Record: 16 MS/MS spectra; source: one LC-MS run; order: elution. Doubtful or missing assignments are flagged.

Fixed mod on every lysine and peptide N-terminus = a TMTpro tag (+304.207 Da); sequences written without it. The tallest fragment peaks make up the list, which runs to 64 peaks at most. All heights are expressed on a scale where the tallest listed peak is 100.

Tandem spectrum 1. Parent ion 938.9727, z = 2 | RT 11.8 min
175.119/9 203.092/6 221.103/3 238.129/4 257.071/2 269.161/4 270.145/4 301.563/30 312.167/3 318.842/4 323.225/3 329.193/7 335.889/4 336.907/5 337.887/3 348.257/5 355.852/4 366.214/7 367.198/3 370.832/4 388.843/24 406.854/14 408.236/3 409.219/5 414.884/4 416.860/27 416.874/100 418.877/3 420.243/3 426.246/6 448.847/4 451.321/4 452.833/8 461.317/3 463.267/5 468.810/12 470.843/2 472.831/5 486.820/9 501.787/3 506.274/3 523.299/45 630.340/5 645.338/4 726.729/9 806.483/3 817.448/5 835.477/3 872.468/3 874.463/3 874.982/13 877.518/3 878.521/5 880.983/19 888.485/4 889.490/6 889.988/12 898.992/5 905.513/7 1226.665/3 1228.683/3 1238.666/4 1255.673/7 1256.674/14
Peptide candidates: {"RGSSAAAPPSS[+79.9663]PPPGR at M+1": "85%"}
Modified residues: phosphorylation on S11 | Formula: C70[13C]7H128N23[15N]2O27P | Explained intensity: 27% | Cleavages seen: 7 of 15
Fragment assignments: 523.299 (y(5)), 1256.674 (b(11)-H3PO4 iso1), 889.988 (prec-H3PO4^2 iso1), 175.119 (y(1)), 905.513 (b(7)), 1255.673 (b(11)-H3PO4), 329.193 (y(3)), 426.246 (y(4)), 889.490 (prec-H3PO4^2), 878.521 (a(7) iso1), 817.448 (b(6)-NH3), 409.219 (y(4)-NH3), 888.485 (b(7)-NH3), 877.518 (a(7)), 408.236 (y(4)-H2O), 461.317 (b(1)), 501.787 (b(8)^2), 506.274 (y(5)-NH3), 312.167 (y(3)-NH3)

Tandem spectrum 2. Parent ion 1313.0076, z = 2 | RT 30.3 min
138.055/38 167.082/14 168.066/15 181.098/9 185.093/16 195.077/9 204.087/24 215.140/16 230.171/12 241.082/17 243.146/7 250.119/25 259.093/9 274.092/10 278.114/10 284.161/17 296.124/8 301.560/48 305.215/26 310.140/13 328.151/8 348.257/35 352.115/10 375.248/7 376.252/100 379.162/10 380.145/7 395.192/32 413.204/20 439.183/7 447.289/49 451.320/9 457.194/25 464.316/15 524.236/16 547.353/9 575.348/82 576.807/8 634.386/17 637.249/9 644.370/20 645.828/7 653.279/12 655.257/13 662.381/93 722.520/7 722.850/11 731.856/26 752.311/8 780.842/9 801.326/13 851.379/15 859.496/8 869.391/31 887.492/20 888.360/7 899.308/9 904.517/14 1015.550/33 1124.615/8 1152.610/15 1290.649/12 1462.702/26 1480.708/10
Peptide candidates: {"AAQSPQQHS[+79.9663]S[+79.9663]GDPTEEES[+79.9663]PV": "80%", "AAQSPQQHSS[+79.9663]GDPT[+79.9663]EEES[+79.9663]PV": "5%", "AAQSPQQHS[+79.9663]SGDPT[+79.9663]EEES[+79.9663]PV": "5%"}
Fragment assignments under the best match: 376.252 (b(1)), 662.381 (b(4)), 575.348 (b(3)), 447.289 (b(2)), 348.257 (a(1)), 1015.550 (b(7)), 869.391 (y(8)-H3PO4), 305.215 (cleaved tag), 457.194 (int PTEE), 644.370 (b(4)-H2O), 887.492 (b(6)), 413.204 (y(4)-H3PO4), 241.082 (int EE-H2O), 634.386 (a(4)), 284.161 (y(3)-H3PO4), 215.140 (y(2)), 185.093 (int SP), 1152.610 (b(8)), 167.082 (int SP-H2O), 310.140 (int PTE-H2O), 547.353 (a(3)), 259.093 (int EE), 780.842 (b(12)-H3PO4^2), 328.151 (int PTE), 859.496 (a(6)), 1124.615 (a(8))

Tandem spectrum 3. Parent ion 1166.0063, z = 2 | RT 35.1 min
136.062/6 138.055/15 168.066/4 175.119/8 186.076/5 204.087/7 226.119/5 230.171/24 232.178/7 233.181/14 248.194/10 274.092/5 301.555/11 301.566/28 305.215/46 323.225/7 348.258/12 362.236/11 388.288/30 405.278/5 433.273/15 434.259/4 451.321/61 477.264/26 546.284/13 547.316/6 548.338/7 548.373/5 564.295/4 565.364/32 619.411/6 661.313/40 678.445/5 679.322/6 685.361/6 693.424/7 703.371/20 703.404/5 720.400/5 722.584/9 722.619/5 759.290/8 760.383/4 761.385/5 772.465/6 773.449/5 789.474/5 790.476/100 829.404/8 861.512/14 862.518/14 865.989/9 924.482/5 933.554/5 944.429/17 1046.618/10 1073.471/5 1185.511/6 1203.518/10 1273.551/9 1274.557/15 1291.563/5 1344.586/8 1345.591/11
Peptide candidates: {"GDS[+79.9663]DVS[+79.9663]DEEAAPQNK at M+1": "99%"}
Modified residues: phosphorylation on S3 and phosphorylation on S6 | Formula: C77[13C]14H148N20[15N]4O42P2 | Explained intensity: 48% | Cleavages seen: 8 of 14 | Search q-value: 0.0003
Fragment assignments: 790.476 (y(4)), 451.321 (y(1)), 305.215 (cleaved tag), 661.313 (b(4)-H3PO4), 565.364 (y(2)), 477.264 (b(2)), 862.518 (y(5) iso1), 861.512 (y(5)), 546.284 (b(3)-H3PO4), 362.236 (b(1)), 759.290 (b(4)), 548.338 (y(2)-NH3), 693.424 (y(3)), 772.465 (y(4)-H2O), 773.449 (y(4)-NH3), 761.385 (b(5)-H3PO4 iso1), 760.383 (b(5)-H3PO4)

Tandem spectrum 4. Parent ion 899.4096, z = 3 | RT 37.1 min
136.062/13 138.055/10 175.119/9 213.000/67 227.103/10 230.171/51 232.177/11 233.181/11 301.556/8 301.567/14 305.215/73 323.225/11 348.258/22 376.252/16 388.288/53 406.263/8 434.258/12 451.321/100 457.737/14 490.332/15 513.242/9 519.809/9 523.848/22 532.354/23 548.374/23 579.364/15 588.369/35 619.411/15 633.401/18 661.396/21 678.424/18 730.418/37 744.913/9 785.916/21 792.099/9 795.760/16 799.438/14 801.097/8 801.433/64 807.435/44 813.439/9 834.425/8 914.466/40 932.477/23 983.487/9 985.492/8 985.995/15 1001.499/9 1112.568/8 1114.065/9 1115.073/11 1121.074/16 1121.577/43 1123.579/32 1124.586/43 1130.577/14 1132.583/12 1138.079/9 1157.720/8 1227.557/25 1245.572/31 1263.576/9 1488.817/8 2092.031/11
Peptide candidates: {"ARES[+79.9663]S[+79.9663]DS[+79.9663]EDEYKK": "90%"}
Modified residues: phosphorylation on S4, phosphorylation on S5 and phosphorylation on S7 | Formula: C86[13C]21H176N21[15N]6O46P3 | Precursor mass error: +2.5 ppm | Explained intensity: 30% | Cleavages seen: 6 of 12 | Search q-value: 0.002
Fragment assignments: 451.321 (y(1)), 305.215 (cleaved tag), 730.418 (b(4)-H3PO4), 588.369 (y(4)^2), 532.354 (b(2)), 523.848 (y(3)^2), 348.258 (a(1)), 661.396 (b(3)), 633.401 (a(3)), 376.252 (b(1)), 579.364 (y(4)-H2O^2), 744.913 (y(7)-H3PO4^2), 1157.720 (y(4)-H2O), 1488.817 (y(7)-H3PO4)

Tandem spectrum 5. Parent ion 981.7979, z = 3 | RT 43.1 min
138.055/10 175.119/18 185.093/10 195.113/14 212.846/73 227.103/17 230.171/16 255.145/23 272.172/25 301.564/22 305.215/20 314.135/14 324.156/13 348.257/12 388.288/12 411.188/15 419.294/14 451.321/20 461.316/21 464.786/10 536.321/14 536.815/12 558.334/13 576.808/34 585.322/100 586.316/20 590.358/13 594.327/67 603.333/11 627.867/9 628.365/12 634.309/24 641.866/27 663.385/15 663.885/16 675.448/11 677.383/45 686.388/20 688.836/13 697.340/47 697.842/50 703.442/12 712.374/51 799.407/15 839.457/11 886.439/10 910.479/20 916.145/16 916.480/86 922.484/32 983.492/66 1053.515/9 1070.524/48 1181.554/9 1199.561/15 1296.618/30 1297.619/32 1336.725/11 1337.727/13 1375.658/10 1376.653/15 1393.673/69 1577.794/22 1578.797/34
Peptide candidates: {"RELS[+79.9663]RS[+79.9663]GDLAPPESPSSPGQASPR at M+1": "98%"}
Modified residues: phosphorylation on S4 and phosphorylation on S6 | Formula: C110[13C]7H195N35[15N]2O47P2 | Explained intensity: 47% | Cleavages seen: 14 of 23 | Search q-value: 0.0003
Fragment assignments: 1393.673 (y(14)), 983.492 (y(10)), 712.374 (y(7)), 697.842 (y(14)^2 iso1), 1070.524 (y(11)), 697.340 (y(14)^2), 1578.797 (y(16) iso1), 1297.619 (y(13) iso1), 1296.618 (y(13)), 272.172 (y(2)), 634.309 (b(8)-H3PO4^2), 255.145 (y(2)-NH3), 1577.794 (y(16)), 461.316 (b(1)), 305.215 (cleaved tag), 175.119 (y(1)), 799.407 (y(8)), 1376.653 (y(14)-NH3), 411.188 (int PPES), 1199.561 (y(12)), 314.135 (int PES), 590.358 (b(2)), 324.156 (int PPE), 703.442 (b(3)), 675.448 (a(3)), 1375.658 (y(14)-H2O), 886.439 (y(9)), 464.786 (b(5)-H3PO4^2), 1181.554 (y(12)-H2O)

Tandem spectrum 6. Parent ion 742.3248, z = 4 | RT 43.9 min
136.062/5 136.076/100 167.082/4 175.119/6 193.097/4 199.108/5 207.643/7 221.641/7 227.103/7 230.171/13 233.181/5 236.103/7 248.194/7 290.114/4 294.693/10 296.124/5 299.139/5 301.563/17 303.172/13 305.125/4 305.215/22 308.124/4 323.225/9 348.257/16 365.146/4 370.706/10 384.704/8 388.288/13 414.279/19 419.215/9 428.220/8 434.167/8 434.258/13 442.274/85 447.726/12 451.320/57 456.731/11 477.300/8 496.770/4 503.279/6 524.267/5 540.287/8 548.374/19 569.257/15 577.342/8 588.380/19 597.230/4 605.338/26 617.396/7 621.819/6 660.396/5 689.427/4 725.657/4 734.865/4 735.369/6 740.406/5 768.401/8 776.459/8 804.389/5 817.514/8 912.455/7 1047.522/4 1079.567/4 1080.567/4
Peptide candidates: {"HYYSGYSS[+79.9663]S[+79.9663]PEYSSESTHK at M+2": "25%", "HYYSGYS[+79.9663]SS[+79.9663]PEYSSESTHK at M+2": "25%", "HYYSGY[+79.9663]SSS[+79.9663]PEYSSESTHK at M+2": "15%", "HYYSGYS[+79.9663]S[+79.9663]SPEYSSESTHK at M+2": "5%"}
Fragment assignments under the best match: 136.076 (Imm-Y), 442.274 (b(1)), 451.320 (y(1)), 605.338 (b(2)), 305.215 (cleaved tag), 414.279 (a(1)), 588.380 (y(2)), 303.172 (b(2)^2), 447.726 (b(5)-H2O^2), 456.731 (b(5)^2), 294.693 (y(2)^2), 419.215 (b(4)-H2O^2), 577.342 (a(2)), 768.401 (b(3)), 776.459 (y(4)), 428.220 (b(4)^2), 540.287 (y(7)^2), 384.704 (b(3)^2), 912.455 (b(5)), 221.641 (b(1)^2), 227.103 (int PE), 621.819 (y(8)^2), 735.369 (y(10)^2 iso1), 199.108 (int PE-CO), 740.406 (a(3)), 290.114 (int YSG-H2O), 496.770 (y(6)^2), 734.865 (y(10)^2), 689.427 (y(3)), 1080.567 (y(7) iso1), 1079.567 (y(7)), 308.124 (int YSG)

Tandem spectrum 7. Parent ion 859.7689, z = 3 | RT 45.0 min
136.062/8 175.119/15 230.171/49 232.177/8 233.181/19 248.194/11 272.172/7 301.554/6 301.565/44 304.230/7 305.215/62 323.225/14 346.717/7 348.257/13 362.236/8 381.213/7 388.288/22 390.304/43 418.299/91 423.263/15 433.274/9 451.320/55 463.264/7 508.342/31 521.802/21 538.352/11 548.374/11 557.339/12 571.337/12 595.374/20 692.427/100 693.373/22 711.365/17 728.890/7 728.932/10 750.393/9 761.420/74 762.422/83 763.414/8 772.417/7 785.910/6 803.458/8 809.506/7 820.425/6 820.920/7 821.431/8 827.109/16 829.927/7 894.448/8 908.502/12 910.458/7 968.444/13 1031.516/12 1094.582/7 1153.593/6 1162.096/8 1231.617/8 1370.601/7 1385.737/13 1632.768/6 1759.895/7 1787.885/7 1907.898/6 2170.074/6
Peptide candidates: {"LPSSRQS[+79.9663]VEDNASEPSGK at M+1": "90%"}
Modified residues: phosphorylation on S7 | Formula: C92[13C]14H177N26[15N]4O41P | Explained intensity: 45% | Cleavages seen: 7 of 17 | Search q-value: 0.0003
Fragment assignments: 692.427 (y(4)), 418.299 (b(1)), 305.215 (cleaved tag), 451.320 (y(1)), 390.304 (a(1)), 508.342 (y(2)), 693.373 (b(10)-H3PO4^2), 521.802 (b(7)-H3PO4^2), 595.374 (y(3)), 423.263 (b(5)^2), 1385.737 (b(10)-H3PO4), 908.502 (y(6)), 571.337 (b(8)-H3PO4^2), 750.393 (b(11)-H3PO4^2), 803.458 (y(5)-H2O), 346.717 (y(4)^2), 785.910 (b(12)-H3PO4^2)

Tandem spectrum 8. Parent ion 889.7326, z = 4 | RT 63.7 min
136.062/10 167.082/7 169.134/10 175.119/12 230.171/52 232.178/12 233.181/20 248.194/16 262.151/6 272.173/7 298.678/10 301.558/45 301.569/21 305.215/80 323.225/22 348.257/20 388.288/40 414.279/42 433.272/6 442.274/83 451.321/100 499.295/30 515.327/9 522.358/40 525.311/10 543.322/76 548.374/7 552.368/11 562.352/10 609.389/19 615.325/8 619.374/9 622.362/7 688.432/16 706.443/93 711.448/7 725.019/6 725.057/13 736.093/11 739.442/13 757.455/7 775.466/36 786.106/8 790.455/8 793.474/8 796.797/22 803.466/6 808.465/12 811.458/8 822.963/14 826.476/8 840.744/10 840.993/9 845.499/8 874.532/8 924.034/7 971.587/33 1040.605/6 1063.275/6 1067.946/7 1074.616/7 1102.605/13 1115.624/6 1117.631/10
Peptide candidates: {"HTPVSPSSKNEKLS[+79.9663]PVS[+79.9663]PSAK at M+2": "55%", "HTPVSPS[+79.9663]SKNEKLSPVS[+79.9663]PSAK at M+2": "15%", "HTPVSPSS[+79.9663]KNEKLSPVS[+79.9663]PSAK at M+2": "10%"}
Fragment assignments under the best match: 451.321 (y(1)), 706.443 (y(4)), 442.274 (b(1)), 305.215 (cleaved tag), 543.322 (b(2)), 414.279 (a(1)), 522.358 (y(2)), 775.466 (y(5)-H3PO4), 971.587 (y(7)-H3PO4), 609.389 (y(3)), 688.432 (y(4)-H2O), 739.442 (b(4)), 808.465 (b(5)-H2O), 562.352 (int EK), 525.311 (b(2)-H2O), 515.327 (a(2)), 826.476 (b(5)), 874.532 (y(6)-H3PO4), 711.448 (a(4)), 622.362 (b(3)-H2O)

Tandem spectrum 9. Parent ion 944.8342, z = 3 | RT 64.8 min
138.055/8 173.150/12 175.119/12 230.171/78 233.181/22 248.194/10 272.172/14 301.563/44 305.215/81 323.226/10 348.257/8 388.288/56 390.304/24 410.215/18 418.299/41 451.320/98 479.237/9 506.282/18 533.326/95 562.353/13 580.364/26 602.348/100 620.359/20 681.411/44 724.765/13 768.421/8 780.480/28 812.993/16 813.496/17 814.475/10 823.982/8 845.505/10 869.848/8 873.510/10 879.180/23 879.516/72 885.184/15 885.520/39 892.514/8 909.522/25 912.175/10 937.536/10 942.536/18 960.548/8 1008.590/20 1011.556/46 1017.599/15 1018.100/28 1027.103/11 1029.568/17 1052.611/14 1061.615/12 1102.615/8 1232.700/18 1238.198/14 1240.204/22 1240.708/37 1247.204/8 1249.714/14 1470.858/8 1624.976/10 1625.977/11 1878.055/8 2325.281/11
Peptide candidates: {"LDS[+79.9663]PSRS[+79.9663]PSKVEVTEK at M+1": "45%", "LDSPSRS[+79.9663]PS[+79.9663]KVEVTEK at M+1": "30%", "LDSPS[+79.9663]RS[+79.9663]PSKVEVTEK at M+1": "20%"}
Fragment assignments under the best match: 602.348 (b(3)-H3PO4), 451.320 (y(1)), 533.326 (b(2)), 305.215 (cleaved tag), 681.411 (y(3)), 418.299 (b(1)), 1018.100 (y(13)-H3PO4^2 iso1), 780.480 (y(4)), 580.364 (y(2)), 909.522 (y(5)), 390.304 (a(1)), 1008.590 (y(6)), 942.536 (b(6)-H3PO4), 813.496 (y(9)^2 iso1), 812.993 (y(9)^2), 1017.599 (y(13)-H3PO4^2), 562.353 (y(2)-H2O), 1625.977 (y(9) iso1), 845.505 (int PSKVE), 1624.976 (y(9))

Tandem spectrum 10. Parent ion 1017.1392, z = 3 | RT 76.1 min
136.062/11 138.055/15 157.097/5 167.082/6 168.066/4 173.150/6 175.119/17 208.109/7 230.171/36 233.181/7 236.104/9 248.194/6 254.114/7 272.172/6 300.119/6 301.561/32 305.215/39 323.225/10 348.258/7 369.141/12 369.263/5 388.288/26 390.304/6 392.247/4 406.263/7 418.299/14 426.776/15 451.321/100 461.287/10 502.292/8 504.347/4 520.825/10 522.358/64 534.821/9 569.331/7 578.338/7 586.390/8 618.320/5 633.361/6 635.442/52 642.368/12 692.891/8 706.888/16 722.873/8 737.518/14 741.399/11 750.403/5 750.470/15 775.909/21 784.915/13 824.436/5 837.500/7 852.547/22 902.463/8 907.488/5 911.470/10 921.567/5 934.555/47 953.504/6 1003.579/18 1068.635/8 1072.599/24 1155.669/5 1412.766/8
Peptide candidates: {"KDS[+79.9663]FSQESS[+79.9663]PSS[+79.9663]PSDLAK": "50%", "KDS[+79.9663]FSQESSPS[+79.9663]S[+79.9663]PSDLAK": "45%"}
Fragment assignments under the best match: 451.321 (y(1)), 522.358 (y(2)), 635.442 (y(3)), 934.555 (y(6)), 305.215 (cleaved tag), 852.547 (b(2)), 1003.579 (y(7)-H3PO4), 706.888 (b(7)-H3PO4^2), 750.470 (y(4)), 426.776 (b(2)^2), 737.518 (b(1)), 642.368 (b(6)-H3PO4^2), 461.287 (b(3)-H3PO4^2), 534.821 (b(4)-H3PO4^2), 1068.635 (b(4)-H3PO4), 1412.766 (b(7)-H3PO4), 502.292 (y(7)-H3PO4^2), 578.338 (b(5)-H3PO4^2), 837.500 (y(5)), 300.119 (int PSD), 369.263 (b(1)^2), 1155.669 (b(5)-H3PO4), 618.320 (b(5)-H2O^2), 921.567 (b(3)-H3PO4), 750.403 (b(8)-H3PO4^2), 504.347 (y(2)-H2O)

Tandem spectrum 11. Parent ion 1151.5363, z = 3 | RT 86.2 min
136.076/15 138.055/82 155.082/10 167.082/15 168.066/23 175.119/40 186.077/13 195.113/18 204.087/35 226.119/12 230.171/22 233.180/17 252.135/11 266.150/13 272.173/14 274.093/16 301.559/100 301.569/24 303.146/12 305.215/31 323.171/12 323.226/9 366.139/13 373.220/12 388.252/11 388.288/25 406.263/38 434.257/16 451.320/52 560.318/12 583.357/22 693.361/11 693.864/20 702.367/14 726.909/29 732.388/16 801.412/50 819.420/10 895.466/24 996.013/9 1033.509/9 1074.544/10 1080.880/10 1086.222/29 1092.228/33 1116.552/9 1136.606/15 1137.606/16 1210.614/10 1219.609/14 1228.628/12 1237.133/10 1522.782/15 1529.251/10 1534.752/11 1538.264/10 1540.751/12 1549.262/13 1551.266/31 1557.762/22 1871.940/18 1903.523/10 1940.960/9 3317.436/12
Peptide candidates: {"TYYSPVY[+79.9663]RS[+79.9663]PNHGTVELQGSQTALYR at M+1": "40%", "TYYS[+79.9663]PVYRS[+79.9663]PNHGTVELQGSQTALYR at M+1": "20%", "TYYSPVYRS[+79.9663]PNHGT[+79.9663]VELQGSQTALYR at M+1": "10%", "TYYS[+79.9663]PVY[+79.9663]RSPNHGTVELQGSQTALYR at M+1": "10%"}
Fragment assignments under the best match: 801.412 (b(4)-H2O), 175.119 (y(1)), 406.263 (b(1)), 305.215 (cleaved tag), 895.466 (y(8)), 732.388 (b(3)), 1137.606 (y(10) iso1), 1136.606 (y(10)), 1522.782 (y(14)), 136.076 (Imm-Y), 819.420 (b(4))

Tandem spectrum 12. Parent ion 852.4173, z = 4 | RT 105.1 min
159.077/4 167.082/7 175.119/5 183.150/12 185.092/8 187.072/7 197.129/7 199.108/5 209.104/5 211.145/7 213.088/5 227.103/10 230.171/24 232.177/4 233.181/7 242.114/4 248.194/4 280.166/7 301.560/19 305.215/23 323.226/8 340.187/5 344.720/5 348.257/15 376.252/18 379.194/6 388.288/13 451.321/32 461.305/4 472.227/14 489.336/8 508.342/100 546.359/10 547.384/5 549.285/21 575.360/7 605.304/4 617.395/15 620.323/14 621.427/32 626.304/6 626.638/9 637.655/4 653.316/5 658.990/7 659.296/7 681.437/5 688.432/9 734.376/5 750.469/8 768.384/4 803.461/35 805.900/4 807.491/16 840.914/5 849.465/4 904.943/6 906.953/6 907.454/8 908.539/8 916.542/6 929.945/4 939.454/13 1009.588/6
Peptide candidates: {"ALGAADLM[+15.9949]EHHS[+79.9663]GSQS[+79.9663]PLLTTGELGK at M+2": "50%", "ALGAADLM[+15.9949]EHHSGS[+79.9663]QS[+79.9663]PLLTTGELGK at M+2": "25%", "ALGAADLM[+15.9949]EHHS[+79.9663]GS[+79.9663]QSPLLTTGELGK at M+2": "10%", "ALGAADLM[+15.9949]EHHSGS[+79.9663]Q[+0.9840]S[+79.9663]PLLTTGELGK at M+1": "5%"}
Fragment assignments under the best match: 508.342 (y(2)), 803.461 (b(6)), 451.321 (y(1)), 621.427 (y(3)), 305.215 (cleaved tag), 376.252 (b(1)), 807.491 (y(5)), 348.257 (a(1)), 617.395 (b(4)), 183.150 (int PL-CO), 546.359 (b(3)), 688.432 (b(5)), 908.539 (y(6)), 750.469 (y(4)), 489.336 (b(2)), 211.145 (int PL), 187.072 (int AD), 916.542 (b(7)), 1009.588 (y(7)), 768.384 (b(12)-H3PO4^2), 159.077 (int TG)

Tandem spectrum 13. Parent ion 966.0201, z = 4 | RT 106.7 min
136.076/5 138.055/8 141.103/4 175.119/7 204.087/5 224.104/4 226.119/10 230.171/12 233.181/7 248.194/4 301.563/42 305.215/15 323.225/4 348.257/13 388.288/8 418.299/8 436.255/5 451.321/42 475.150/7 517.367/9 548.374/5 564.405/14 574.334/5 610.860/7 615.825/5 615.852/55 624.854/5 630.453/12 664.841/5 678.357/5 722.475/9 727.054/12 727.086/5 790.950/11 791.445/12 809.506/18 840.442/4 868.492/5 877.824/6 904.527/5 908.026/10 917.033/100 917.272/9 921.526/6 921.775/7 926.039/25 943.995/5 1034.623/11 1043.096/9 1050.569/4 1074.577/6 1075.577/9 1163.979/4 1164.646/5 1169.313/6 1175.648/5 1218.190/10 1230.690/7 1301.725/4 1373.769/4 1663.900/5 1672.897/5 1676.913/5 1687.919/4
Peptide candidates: {"MNQLLSRT[+79.9663]PALS[+79.9663]PQRPLTTQQPQSGTLK at M+1": "70%", "MNQLLSRT[+79.9663]PALSPQRPLTT[+79.9663]QQPQSGTLK at M+1": "10%", "MNQLLSRT[+79.9663]PALSPQRPLT[+79.9663]TQQPQSGTLK at M+1": "5%"}
Fragment assignments under the best match: 615.852 (b(8)-H3PO4^2), 451.321 (y(1)), 809.506 (y(5)), 305.215 (cleaved tag), 564.405 (y(2)), 791.445 (b(4)), 1034.623 (y(7)), 722.475 (y(4)), 1230.690 (b(8)-H3PO4), 921.526 (y(14)-NH3^2), 678.357 (b(3)), 574.334 (b(7)^2), 1663.900 (y(27)-H3PO4^2), 904.527 (b(5)), 664.841 (b(8)^2), 436.255 (b(1)), 1373.769 (y(10)-H2O)

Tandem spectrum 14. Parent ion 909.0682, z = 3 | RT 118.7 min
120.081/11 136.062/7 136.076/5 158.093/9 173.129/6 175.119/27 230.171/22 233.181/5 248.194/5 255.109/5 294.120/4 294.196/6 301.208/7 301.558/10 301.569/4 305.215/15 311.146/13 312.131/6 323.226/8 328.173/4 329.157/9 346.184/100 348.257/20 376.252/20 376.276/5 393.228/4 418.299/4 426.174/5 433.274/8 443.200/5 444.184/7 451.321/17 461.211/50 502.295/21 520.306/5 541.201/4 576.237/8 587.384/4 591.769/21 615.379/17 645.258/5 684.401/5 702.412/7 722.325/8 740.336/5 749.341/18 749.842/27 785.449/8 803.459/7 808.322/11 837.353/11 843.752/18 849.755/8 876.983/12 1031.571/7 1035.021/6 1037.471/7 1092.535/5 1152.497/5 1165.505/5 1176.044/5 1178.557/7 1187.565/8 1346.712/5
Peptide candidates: {"AGSIS[+79.9663]TLDSLDFARYS[+79.9663]DDGNR at M+1": "55%", "AGS[+79.9663]ISTLDSLDFARYS[+79.9663]DDGNR at M+1": "25%", "AGSIST[+79.9663]LDSLDFARYS[+79.9663]DDGNR at M+1": "20%"}
Fragment assignments under the best match: 346.184 (y(3)), 461.211 (y(4)), 749.842 (y(13)-H3PO4^2 iso1), 175.119 (y(1)), 502.295 (b(3)-H2O), 591.769 (y(10)-H3PO4^2), 376.252 (b(1)), 348.257 (a(1)), 749.341 (y(13)-H3PO4^2), 615.379 (b(4)-H2O), 305.215 (cleaved tag), 808.322 (y(7)-H3PO4), 120.081 (Imm-F), 158.093 (y(1)-NH3), 329.157 (y(3)-NH3), 433.274 (b(2)), 576.237 (y(5)), 1031.571 (b(8)-H3PO4), 702.412 (b(5)-H3PO4), 803.459 (b(6)-H3PO4), 444.184 (y(4)-NH3), 520.306 (b(3)), 1346.712 (b(11)-H3PO4), 645.258 (y(6)-H3PO4), 443.200 (y(4)-H2O), 136.076 (Imm-Y), 328.173 (y(3)-H2O)

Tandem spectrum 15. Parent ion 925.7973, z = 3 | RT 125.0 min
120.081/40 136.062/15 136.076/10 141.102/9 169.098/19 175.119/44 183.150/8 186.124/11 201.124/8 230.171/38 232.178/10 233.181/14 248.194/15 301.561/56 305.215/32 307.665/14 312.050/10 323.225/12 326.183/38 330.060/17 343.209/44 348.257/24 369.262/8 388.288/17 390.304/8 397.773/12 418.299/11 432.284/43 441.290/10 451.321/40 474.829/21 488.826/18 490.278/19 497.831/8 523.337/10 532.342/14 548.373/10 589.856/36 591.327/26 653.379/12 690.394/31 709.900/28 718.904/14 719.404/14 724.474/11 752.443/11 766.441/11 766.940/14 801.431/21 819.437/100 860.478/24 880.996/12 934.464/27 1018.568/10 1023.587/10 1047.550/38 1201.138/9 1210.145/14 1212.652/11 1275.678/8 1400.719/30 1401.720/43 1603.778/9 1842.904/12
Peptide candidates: {"KGS[+79.9663]ISDGS[+79.9663]NILDEVTFPAR at M+1": "65%", "KGSIS[+79.9663]DGS[+79.9663]NILDEVTFPAR at M+1": "35%"}
Fragment assignments under the best match: 819.437 (y(7)), 175.119 (y(1)), 343.209 (y(3)), 1401.720 (y(13)-H3PO4 iso1), 432.284 (b(3)-H3PO4^2), 120.081 (Imm-F), 1047.550 (y(9)), 326.183 (y(3)-NH3), 589.856 (b(6)-H3PO4^2), 305.215 (cleaved tag), 690.394 (y(6)), 1400.719 (y(13)-H3PO4), 934.464 (y(8)), 591.327 (y(5)), 801.431 (y(7)-H2O), 490.278 (y(4)), 169.098 (int PA), 488.826 (b(4)-H3PO4^2), 532.342 (b(5)-H3PO4^2), 397.773 (b(2)^2), 141.102 (int PA-CO), 369.262 (b(1)^2), 201.124 (int IS)

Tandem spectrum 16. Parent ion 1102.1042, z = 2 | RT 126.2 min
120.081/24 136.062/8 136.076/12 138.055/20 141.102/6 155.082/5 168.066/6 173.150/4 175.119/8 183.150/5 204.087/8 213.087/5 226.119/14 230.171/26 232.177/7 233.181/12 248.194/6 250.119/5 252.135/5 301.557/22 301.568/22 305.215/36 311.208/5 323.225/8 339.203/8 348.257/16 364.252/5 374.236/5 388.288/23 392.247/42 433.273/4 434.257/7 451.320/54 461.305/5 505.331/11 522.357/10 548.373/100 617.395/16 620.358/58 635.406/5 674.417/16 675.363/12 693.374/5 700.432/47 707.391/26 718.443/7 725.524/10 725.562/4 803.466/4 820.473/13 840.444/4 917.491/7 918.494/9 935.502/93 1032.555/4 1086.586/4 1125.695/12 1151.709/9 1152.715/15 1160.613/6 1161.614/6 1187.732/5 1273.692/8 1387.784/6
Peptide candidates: {"SLDSLDPAGLLTS[+79.9663]PK at M+1": "50%", "SLDSLDPAGLLT[+79.9663]SPK at M+1": "50%"}
Fragment assignments under the best match: 548.373 (y(2)), 935.502 (b(6)), 620.358 (b(3)), 451.320 (y(1)), 392.247 (b(1)), 305.215 (cleaved tag), 707.391 (b(4)), 617.395 (y(3)-H3PO4), 226.119 (int PAG), 820.473 (b(5)), 505.331 (b(2)), 918.494 (b(6)-H2O iso1), 1273.692 (b(10)), 339.203 (int PAGL), 917.491 (b(6)-H2O), 718.443 (y(4)-H3PO4), 1161.614 (b(9) iso1), 1160.613 (b(9)), 213.087 (int DP), 364.252 (a(1)), 1032.555 (b(7))

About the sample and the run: Organism(s): Mus musculus. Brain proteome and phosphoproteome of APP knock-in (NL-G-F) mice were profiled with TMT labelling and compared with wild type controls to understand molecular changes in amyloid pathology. Brains lysed, digested, labeled with 16 TMT tags and pooled; basic pH RP fractionation, 95% phosphopeptide enrichment and 5% whole proteome; nano-LC 2.5 h (proteome) or 4 h (phospho) gradient on Q Exactive HF. The digesting enzyme was trypsin. Measured on Q Exactive HF (HCD).